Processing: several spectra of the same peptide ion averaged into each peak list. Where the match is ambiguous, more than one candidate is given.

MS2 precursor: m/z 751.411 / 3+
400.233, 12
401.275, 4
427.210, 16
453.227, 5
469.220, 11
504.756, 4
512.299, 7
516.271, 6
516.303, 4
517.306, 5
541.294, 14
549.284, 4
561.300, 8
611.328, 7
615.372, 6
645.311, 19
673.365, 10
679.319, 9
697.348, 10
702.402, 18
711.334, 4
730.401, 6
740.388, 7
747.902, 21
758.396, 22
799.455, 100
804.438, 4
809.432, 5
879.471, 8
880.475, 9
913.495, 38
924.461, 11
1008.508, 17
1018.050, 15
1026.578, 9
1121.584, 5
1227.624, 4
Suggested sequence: AFPSLEIPLEELNPSVDLLR - 0.99
Chemical formula: C103H166N24O32; Calculated mass: 2251.2100 Da; Matched intensity: 65%; Cleavages seen: 10 of 19; Residues the ladder does not order: A1-L5, P8-E11, L18-R20
What each peak is:
m/z 401.28: y3
m/z 516.30: y4
m/z 615.37: y5
m/z 702.40: y6
m/z 799.46: y7
m/z 400.23: y7²⁺
m/z 913.50: y8
m/z 1026.58: y9
m/z 747.90: y13²⁺
m/z 804.44: y14²⁺
m/z 516.27: b5
m/z 645.31: b6
m/z 758.40: b7
m/z 740.39: b7-H2O
m/z 730.40: a7
m/z 427.21: internal-PSLE
m/z 469.22: internal-PLEE

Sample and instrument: Source organism: Zea mays. Precursor fragmentation: CID.